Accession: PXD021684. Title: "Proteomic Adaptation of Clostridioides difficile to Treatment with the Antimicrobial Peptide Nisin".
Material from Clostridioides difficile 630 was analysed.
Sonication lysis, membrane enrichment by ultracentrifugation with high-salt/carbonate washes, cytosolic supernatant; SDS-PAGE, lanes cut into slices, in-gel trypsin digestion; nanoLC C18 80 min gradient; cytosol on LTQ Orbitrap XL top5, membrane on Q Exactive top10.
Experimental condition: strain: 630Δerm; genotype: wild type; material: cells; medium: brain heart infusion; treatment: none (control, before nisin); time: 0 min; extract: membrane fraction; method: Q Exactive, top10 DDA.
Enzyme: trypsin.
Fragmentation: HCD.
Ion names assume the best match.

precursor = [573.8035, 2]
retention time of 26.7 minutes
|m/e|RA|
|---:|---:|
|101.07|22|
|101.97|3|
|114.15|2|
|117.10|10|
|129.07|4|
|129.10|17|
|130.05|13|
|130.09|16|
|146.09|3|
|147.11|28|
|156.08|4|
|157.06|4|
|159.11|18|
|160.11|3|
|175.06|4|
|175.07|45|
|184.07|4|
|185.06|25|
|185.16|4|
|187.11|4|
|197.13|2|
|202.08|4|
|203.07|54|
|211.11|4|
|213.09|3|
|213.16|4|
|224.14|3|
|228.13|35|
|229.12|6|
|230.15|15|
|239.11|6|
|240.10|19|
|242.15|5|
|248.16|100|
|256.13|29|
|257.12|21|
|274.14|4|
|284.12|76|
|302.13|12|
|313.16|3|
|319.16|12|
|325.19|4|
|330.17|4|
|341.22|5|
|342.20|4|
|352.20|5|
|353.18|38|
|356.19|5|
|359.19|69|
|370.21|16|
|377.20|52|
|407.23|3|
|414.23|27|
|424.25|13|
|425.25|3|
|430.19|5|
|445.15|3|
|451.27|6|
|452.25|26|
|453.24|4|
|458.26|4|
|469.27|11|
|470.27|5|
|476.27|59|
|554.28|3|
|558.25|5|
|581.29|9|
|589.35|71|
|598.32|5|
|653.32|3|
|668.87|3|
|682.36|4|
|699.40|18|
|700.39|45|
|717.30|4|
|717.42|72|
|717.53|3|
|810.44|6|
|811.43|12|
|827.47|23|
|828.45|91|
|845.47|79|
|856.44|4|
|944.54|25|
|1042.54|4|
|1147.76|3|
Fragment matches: y1 +K at 147.11, y2 +T at 248.16, y3 +E at 377.20, y4 +V at 476.27, y5 +L at 589.35, y6 +Q at 717.42, y7 +Q at 845.47, y8 +V at 944.54, b2 +DS at 203.07, b3 +V at 302.13, b4 +Q at 430.19, b5 +Q at 558.25, y1-H2O at 129.10, y1-NH3 at 130.09, y2-H2O at 230.15, y3-H2O at 359.19, y4-H2O at 458.26, y6-H2O at 699.40, y6-NH3 at 700.39, y7-H2O at 827.47, y7-NH3 at 828.45, y7-H2O++ at 414.23, b2-H2O at 185.06, b3-H2O at 284.12, b6-H2O at 653.32, a2 at 175.07, a3 at 274.14, internal-SV-CO at 159.11, internal-LV-CO at 185.16, internal-SV at 187.11, internal-VE-H2O at 211.11, internal-LV at 213.16, internal-VQ at 228.13, internal-VE at 229.12, internal-QL at 242.15, internal-QQ at 257.12, internal-VET at 330.17, internal-QLV at 341.22, internal-LVE at 342.20, internal-VQQ at 356.19, internal-QQL at 370.21, internal-VQQL at 469.27, Imm-Q at 101.07, internal-SV-CO 13C at 160.11
Ranked matches:
1. DSVQQLVETK [0.99]
Modified residues: none
Calculated monoisotopic mass: 1145.5928 Da
Error: -0.3 ppm
Intensity explained: 80%
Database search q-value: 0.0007
From protein: Na(+)/H(+) antiporter (CD630_26691, Q183A2)
Taxon: Clostridioides difficile